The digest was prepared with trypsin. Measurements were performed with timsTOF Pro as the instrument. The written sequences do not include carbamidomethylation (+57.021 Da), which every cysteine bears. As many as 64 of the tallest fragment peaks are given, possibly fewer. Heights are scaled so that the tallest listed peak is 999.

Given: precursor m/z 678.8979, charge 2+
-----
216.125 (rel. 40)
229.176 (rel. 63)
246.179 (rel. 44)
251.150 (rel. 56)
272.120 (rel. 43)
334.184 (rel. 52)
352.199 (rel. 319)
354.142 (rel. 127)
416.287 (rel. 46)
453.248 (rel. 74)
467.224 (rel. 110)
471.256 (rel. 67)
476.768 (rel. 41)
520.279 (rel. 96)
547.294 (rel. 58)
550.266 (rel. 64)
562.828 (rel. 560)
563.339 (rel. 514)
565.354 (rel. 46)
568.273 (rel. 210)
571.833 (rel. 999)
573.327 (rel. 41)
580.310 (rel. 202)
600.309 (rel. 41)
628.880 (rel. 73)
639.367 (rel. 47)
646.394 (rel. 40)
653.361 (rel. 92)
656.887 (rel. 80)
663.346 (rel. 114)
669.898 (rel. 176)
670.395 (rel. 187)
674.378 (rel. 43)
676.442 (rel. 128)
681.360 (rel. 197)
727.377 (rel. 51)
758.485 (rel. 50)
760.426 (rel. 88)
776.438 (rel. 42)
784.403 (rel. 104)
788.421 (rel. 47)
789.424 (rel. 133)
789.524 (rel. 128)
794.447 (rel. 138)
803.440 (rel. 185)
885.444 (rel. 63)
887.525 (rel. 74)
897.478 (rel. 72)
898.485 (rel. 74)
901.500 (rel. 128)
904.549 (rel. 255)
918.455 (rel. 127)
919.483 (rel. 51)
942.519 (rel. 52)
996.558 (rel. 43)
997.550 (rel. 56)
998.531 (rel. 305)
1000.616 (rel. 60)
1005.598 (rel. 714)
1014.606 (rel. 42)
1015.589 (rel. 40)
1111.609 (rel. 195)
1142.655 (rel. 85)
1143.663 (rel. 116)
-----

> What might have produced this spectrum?
TLHTDILFGLVK
Conf.: probable, 90%
Other candidates: TLHTDLLFGIVK (outside chance, 10%)
I/L variants: identical fragment masses.

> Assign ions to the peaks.
  246.179 y2
  416.287 y4
  676.442 y6
  789.524 y7
  904.549 y8
  1005.598 y9
  1142.655 y10
  571.833 y10^2+
  352.199 b3
  453.248 b4
  568.273 b5
  681.360 b6
  794.447 b7
  471.256 b8^2+
  998.531 b9
  1111.609 b10
  887.525 y8-NH3
  562.828 y10-H2O^2+
  334.184 b3-H2O
  550.266 b5-H2O
  663.346 b6-H2O
  776.438 b7-H2O
  653.361 a6
  669.898 precursor-H2O^2+
  670.395 precursor-NH3^2+
  251.150 int LH
  354.142 int HTD
  467.224 int LHTD
  1143.663 y10 isotope

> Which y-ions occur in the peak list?
y2, y4, y6, y7, y8, y9 and y10.

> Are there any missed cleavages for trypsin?
No missed cleavages.

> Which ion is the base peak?
Identity of m/z 571.833: y10^2+ - the last 10 residues (HTDILFGLVK), charge 2+.